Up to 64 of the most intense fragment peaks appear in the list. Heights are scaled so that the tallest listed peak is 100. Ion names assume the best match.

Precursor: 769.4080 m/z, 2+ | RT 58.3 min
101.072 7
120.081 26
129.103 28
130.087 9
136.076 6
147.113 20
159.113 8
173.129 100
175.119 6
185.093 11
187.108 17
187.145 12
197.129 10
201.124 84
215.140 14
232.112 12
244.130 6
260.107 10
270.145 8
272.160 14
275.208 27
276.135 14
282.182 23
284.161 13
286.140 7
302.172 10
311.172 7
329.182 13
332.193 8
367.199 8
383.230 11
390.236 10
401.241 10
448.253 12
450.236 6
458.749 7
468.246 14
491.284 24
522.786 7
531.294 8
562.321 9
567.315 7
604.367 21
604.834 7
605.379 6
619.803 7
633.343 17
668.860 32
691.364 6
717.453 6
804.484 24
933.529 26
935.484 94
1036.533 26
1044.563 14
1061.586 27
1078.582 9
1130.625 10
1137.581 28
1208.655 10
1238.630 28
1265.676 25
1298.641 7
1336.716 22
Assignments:
immonium Q	101.072
immonium F	120.081
y1-H2O	129.103
y1-NH3	130.087
y1	147.113
a2	173.129
LT-CO internal	187.145
LT-H2O internal	197.129
b2	201.124
LT internal	215.140
DK internal	244.130
b3	272.160
y2	275.208
FQ internal	276.135
b4-H2O	311.172
b4	329.182
y3	390.236
y8-NH3++	458.749
y4	491.284
y9-NH3++	522.786
y9++	531.294
y5	604.367
y10++	604.834
y11++	633.343
y12++	668.860
y6	717.453
y7	804.484
y8	933.529
y9-NH3	1044.563
y9	1061.586
y10	1208.655
y11	1265.676
y12	1336.716
ID: SLAGFQESILTDKK at M+1
Conf.: fairly confident, 90%
Runners-up: -
Modifications: none; Elemental formula: C68H113N17O23; Matched intensity: 61%; Backbone bonds with an ion: 12 of 13; Taxon: Homo sapiens; Neutral mass: 1536.801 Da (M+1 peak); Order not shown by the fragments: S1-L2

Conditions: The sample derives from Homo sapiens. Digested with trypsin. Fragmented using HCD.